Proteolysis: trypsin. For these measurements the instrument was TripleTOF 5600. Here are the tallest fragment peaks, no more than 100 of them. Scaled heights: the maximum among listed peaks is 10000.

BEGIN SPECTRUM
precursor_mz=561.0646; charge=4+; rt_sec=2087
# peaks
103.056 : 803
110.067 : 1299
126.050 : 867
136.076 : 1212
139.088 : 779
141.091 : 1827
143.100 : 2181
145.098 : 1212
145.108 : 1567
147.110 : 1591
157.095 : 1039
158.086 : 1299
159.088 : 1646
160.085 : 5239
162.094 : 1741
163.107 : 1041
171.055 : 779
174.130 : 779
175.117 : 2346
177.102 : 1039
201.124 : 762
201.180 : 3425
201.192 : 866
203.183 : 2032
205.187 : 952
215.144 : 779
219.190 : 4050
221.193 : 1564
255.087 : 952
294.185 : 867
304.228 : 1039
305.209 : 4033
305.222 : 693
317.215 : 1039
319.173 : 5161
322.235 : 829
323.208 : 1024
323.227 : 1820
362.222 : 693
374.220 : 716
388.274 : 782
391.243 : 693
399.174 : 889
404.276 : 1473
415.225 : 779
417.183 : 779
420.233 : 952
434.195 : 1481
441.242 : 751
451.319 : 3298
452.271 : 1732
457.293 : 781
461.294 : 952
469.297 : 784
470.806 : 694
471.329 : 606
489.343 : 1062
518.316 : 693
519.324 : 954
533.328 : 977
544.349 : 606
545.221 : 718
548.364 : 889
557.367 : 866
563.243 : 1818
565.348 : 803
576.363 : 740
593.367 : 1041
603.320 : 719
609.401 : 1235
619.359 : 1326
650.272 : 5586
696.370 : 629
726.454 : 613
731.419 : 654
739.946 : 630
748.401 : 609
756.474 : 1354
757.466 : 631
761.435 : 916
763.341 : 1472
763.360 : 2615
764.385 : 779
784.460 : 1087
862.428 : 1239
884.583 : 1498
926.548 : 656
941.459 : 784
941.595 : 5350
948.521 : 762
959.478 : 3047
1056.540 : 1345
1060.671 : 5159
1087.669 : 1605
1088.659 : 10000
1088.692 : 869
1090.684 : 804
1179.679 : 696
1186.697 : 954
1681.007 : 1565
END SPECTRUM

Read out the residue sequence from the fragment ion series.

The 4+ precursor at m/z 561.0646 corresponds to a neutral mass of 2240.229 Da.

y series, read from the C-terminus, beginning at water plus a proton (19.018):
y1 175.117: +156.099 = R
y3 319.173: +144.056 = a gap, perhaps G + S
y4 434.195: +115.022 = D
y5 563.243: +129.048 = E
y6 650.272: +87.029 = S
y7 763.360: +113.088 = L/I
y8 862.428: +99.068 = V
y9 959.478: +97.050 = P
y10 1056.540: +97.062 = P
Remaining mass between the last y ion and MH+: 1184.70 = a gap, not read here

b series, N-terminal residue first, counted from a proton (1.007):
b2 884.583: +883.576 = a gap, perhaps F + K(+304.21), after taking off the terminal +304.21
b3 941.595: +57.012 = G
b4 1088.659: +147.064 = F

Given the precursor mass, the b ion at 1088.659 and the y ion at 1056.540 break bonds that are 97.04 apart: P

From these steps alone: [gap 883.576]GFPPPVLSED[gap 144.056]R. Any L could be I.

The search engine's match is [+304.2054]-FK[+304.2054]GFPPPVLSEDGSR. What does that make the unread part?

The gap of 883.576 is [+304.2054]-FK[+304.2054], calculated 883.574.
The gap of 144.056 is GS, calculated 144.053.
The whole peptide comes to 2240.241 Da, against 2240.229 measured.

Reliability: firm
Peak labels: y1 175.117 | y3 319.173 | y4 434.195 | y5-H2O 545.221 | y5 563.243 | b5 2+ 593.367 | y6 650.272 | b8 2+ 739.946 | y7 763.360 | y8 862.428 | b2 884.583 | y9-H2O 941.459 | b3 941.595 | y9 959.478 | y10 1056.540 | a4 1060.671 | b4 1088.659